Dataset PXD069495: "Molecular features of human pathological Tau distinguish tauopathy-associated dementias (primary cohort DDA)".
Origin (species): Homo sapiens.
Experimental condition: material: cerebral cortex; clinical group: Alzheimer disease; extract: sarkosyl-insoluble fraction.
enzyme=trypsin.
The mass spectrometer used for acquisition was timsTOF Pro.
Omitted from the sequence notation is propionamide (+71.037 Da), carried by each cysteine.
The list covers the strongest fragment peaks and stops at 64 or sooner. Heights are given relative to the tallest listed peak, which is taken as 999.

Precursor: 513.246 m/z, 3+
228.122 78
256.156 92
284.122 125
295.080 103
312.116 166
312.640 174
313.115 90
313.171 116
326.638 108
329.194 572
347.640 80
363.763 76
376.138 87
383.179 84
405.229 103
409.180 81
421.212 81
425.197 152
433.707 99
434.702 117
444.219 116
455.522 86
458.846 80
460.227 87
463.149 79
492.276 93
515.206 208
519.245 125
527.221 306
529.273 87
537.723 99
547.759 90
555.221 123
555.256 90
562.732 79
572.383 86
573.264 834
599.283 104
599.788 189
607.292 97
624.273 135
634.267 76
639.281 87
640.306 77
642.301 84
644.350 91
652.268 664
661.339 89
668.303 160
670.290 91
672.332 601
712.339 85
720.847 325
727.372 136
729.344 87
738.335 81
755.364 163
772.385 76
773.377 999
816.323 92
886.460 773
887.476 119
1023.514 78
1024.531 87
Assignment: PGWCHLTVEDGPR
Confidence in the match: firm
Modifications: only the fixed ones
Molecular formula: C67H100N20O20S
Explained intensity: 61%
Bond coverage: 9 of 12
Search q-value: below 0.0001
Protein match: Neurochondrin (NCDN, Q9UBB6)
Observed mass: 1536.716 Da
Fragment matches:
y3 +GPR 329.194
y4 +D 444.219
y5 +E 573.264
y6 +V 672.332
y7 +T 773.377
y8 +L 886.460
y9 +H 1023.514
y10^2 +C 599.283
y12^2 +GW 720.847
b4 515.206
b5 +H 652.268
b5^2 326.638
b6^2 +L 383.179
b7^2 +T 433.707
b9^2 +VE 547.759
y5-H2O 555.256
y7-H2O 755.364
y12-NH3^2 712.339
b5-H2O 634.267
a3 313.171
a5 624.273
internal-CH 312.116
internal-CHL 425.197